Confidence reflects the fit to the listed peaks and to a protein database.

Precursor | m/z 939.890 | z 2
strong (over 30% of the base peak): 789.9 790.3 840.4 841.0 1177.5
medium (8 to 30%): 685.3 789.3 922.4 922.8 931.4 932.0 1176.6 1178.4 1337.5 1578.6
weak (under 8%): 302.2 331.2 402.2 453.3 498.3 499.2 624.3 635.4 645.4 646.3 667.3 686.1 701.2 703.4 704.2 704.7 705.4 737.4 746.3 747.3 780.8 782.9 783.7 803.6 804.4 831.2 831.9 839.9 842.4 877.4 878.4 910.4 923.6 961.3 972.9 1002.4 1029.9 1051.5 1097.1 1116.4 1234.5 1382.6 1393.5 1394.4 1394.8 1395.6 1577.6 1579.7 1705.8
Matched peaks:
| m/z | ion |
|---|---|
| 498.3 | y3 |
| 645.4 | y4 |
| 746.3 | y5 |
| 877.4 | y6 |
| 1176.6 | y9 |
| 1393.5 | y11 |
| 1577.6 | y13 |
| 789.3 | y13++ |
| 839.9 | y14++ |
| 302.2 | b3 |
| 703.4 | b7 |
| 1002.4 | b10 |
| 1234.5 | b12 |
| 685.3 | b7-H2O |
| 1394.4 | y11 isotope |
Interpretation: TVTPSGC[+57.0215]PSDMTFC[+57.0215]YR
Confidence in the match: highly likely, 90%
PTMs: carbamidomethylation on C7 and carbamidomethylation on C14
Formula: C78H119N21O27S3
Share of listed intensity explained: 17%
Backbone bonds with an ion: 8 of 15
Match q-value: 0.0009
From protein: ShKT domain-containing protein (AB1Y20_022874, A0AB34JDC8)
Protein positions: 110-125
Organism: Prymnesium parvum
Specificity: one end was not made by the enzyme
Order taken from the database: T1-V2, P4-S5, G6-C7, P8-D10, C14-R16

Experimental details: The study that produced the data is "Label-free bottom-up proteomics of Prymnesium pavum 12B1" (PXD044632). Taxon: Prymnesium parvum. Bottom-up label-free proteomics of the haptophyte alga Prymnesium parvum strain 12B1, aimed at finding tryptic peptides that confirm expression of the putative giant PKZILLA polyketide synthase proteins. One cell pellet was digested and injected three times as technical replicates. Sample conditions: strain: 12B1; material: lyophilized cell pellet; extract: tryptic peptides (urea/SDS lysate). Proteolysis: trypsin. Fragmentation was carried out by CID, with Orbitrap Fusion as the instrument. Fragment tolerance: 0.5 m/z.